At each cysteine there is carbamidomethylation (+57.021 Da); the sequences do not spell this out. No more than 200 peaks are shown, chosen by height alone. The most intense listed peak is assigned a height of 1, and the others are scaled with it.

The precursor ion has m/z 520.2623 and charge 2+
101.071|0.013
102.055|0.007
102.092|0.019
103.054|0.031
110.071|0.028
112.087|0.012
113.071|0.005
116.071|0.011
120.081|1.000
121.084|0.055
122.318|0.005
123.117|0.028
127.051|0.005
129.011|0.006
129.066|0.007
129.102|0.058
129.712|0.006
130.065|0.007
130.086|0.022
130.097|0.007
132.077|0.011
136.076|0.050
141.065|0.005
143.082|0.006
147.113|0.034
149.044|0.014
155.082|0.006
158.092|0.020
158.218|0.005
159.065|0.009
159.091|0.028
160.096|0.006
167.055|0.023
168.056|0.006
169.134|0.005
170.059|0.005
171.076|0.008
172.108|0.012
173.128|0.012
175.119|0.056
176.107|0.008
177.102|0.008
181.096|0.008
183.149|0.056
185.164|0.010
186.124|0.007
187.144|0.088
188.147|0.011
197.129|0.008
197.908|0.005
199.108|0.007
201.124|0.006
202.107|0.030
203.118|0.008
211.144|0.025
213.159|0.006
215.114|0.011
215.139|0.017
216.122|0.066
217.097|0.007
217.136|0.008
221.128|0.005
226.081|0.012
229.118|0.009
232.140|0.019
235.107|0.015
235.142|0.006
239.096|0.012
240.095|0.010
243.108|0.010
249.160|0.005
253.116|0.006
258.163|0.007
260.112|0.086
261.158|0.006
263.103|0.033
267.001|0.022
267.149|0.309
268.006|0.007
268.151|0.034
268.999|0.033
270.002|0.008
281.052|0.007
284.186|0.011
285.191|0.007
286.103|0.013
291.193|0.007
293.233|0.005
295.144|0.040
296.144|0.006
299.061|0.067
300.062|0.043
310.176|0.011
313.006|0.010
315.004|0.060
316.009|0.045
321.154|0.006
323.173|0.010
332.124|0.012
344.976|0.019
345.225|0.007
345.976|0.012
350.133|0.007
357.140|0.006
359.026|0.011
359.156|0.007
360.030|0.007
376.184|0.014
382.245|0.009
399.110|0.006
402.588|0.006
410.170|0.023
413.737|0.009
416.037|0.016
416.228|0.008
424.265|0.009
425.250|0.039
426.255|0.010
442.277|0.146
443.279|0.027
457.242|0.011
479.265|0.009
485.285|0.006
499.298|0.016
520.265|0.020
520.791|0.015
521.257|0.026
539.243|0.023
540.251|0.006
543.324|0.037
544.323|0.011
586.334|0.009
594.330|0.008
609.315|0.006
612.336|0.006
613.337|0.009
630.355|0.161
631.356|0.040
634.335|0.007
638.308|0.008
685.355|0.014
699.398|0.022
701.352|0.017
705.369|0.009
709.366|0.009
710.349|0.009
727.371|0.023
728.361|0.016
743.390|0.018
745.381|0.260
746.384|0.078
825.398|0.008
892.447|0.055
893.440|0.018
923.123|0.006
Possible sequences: {"FFDSTPIGR": 0.99}
Modifications: none | Calculated mass: 1038.5134 Da | Share of listed intensity explained: 60% | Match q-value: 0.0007 | Neutral mass: 1038.510 Da | Stretches of unproven order: none
Fragment matches: 112.087 (R-NH3 immonium), 120.081 (F immonium), 121.084 (F immonium 13C), 158.092 (y1-NH3), 175.119 (y1), 181.096 (internal TP-H2O), 183.149 (internal PI-CO), 199.108 (internal TP), 211.144 (internal PI), 215.114 (y2-NH3), 232.140 (y2), 235.107 (internal FD-CO), 263.103 (internal FD), 267.149 (a2), 268.151 (a2 13C), 295.144 (b2), 296.144 (b2 13C), 332.124 (internal FDS-H2O), 345.225 (y3), 350.133 (internal FDS), 410.170 (b3), 424.265 (y4-H2O), 425.250 (y4-NH3), 426.255 (y4-NH3 13C), 442.277 (y4), 443.279 (y4 13C), 520.265 (precursor++), 543.324 (y5), 544.323 (y5 13C), 630.355 (y6), 631.356 (y6 13C), 727.371 (y7-H2O), 728.361 (y7-NH3), 745.381 (y7), 746.384 (y7 13C), 892.447 (y8)

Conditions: This one is from Saccharomycopsis capsularis. Experimental condition: strain: CBS5638; material: cells; time: 3 days (vegetative growth); medium: YPD agar. The proteins underwent trypsin digestion. The mass spectrometer used was Q Exactive, with HCD as the fragmentation method.